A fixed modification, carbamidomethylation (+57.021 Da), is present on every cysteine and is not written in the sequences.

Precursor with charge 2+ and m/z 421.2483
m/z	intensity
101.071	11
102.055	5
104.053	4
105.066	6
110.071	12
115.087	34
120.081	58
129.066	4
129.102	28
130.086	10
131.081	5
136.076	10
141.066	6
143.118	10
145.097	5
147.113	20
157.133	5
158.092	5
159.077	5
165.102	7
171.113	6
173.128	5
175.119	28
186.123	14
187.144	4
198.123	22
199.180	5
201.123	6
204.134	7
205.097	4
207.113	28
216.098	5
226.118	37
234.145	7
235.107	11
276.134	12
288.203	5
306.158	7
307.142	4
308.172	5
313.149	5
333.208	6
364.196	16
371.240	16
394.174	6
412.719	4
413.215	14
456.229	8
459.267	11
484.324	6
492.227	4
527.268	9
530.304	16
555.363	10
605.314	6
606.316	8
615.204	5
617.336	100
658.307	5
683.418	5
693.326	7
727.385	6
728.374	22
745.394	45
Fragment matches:
y1 +R: 175.119
y3 +PV: 371.240
y4 +I: 484.324
y5 +A: 555.363
y6 +Q: 683.418
b2 +GT: 159.077
y1-NH3: 158.092
b2-H2O: 141.066
a2: 131.081
imm Q: 101.071
Potential peptides:
1. GTQAIPVR (confidence 90%)
Monoisotopic mass: 840.4818 Da | Matched intensity: 12% | Bond coverage: 5 of 7 | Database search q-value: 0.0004 | Order taken from the database: G1-T2, P6-V7

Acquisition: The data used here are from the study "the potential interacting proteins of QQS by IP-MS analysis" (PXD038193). Organism(s): Arabidopsis thaliana. The proteins had been digested by trypsin. Setup: LTQ, HCD.